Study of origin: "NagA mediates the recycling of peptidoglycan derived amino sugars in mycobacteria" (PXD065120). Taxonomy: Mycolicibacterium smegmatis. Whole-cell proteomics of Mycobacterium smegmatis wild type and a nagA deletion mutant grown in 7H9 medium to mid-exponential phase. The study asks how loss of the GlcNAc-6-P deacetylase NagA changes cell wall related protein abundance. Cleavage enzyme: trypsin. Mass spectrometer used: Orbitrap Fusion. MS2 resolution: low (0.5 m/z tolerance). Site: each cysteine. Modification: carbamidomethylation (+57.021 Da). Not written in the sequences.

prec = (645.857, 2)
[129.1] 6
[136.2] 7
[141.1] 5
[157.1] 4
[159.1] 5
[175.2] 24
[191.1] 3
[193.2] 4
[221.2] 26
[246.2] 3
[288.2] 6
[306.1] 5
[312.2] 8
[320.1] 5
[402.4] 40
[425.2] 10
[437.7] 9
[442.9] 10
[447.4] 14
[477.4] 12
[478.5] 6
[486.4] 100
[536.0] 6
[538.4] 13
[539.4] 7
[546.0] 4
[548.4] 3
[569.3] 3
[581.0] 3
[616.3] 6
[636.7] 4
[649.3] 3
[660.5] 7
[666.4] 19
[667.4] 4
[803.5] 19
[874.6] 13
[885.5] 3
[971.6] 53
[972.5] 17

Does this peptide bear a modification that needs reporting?
None to report.

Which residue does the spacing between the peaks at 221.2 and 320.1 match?
A residue mass of 99.1, that of valine (V), matches the observed gap of 98.9.

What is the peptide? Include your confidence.
YGVPAHQLLHR, 99%

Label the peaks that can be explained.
{"157.1": "y1-H2O", "175.2": "y1", "193.2": "a2", "221.2": "b2", "312.2": "y2", "320.1": "b3", "402.4": "y6++", "425.2": "y3", "437.7": "y7++", "486.4": "y8++", "536.0": "y9++", "538.4": "y4", "649.3": "y5-NH3", "666.4": "y5", "667.4": "y5 iso1", "803.5": "y6", "874.6": "y7", "971.6": "y8", "972.5": "y8 iso1"}

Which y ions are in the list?
y1, y2, y3, y4, y5, y6, y7, y8 and y9.

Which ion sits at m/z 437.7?
Peak m/z 437.7 -> y7++: the last 7 residues (AHQLLHR), charge 2+.

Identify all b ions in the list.
b2 and b3.